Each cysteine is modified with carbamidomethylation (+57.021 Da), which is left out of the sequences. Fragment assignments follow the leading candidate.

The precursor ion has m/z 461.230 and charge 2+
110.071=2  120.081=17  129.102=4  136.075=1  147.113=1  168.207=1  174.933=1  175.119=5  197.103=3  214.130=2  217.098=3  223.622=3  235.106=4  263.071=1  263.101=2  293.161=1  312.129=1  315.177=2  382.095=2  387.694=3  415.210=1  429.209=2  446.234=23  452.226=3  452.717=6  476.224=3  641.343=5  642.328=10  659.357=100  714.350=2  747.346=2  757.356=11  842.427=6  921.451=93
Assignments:
- y1 +R, 175.119
- y4 +PSS, 446.234
- y4++, 223.622
- y6 +GR, 659.357
- y7++ +D, 387.694
- b2 +FD, 263.101
- b4 +GR, 476.224
- b7 +PSS, 747.346
- y4-NH3, 429.209
- y5-NH3++, 293.161
- y6-H2O, 641.343
- y6-NH3, 642.328
- y7-NH3, 757.356
- a2, 235.106
- parent-H2O++, 452.226
- parent-NH3++, 452.717
- parent, 921.451
- GR internal, 214.130
- imm F, 120.081
Proposed sequence: FDGRPSSR (90%)
Elemental formula: C38H60N14O13; Theoretical neutral mass: 920.4464 Da; Intensity explained: 90%; Cleavages seen: 4 of 7

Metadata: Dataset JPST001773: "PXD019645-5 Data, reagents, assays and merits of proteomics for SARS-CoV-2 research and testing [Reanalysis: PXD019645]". For digestion, trypsin was used. Spectra were acquired on Orbitrap Fusion Lumos.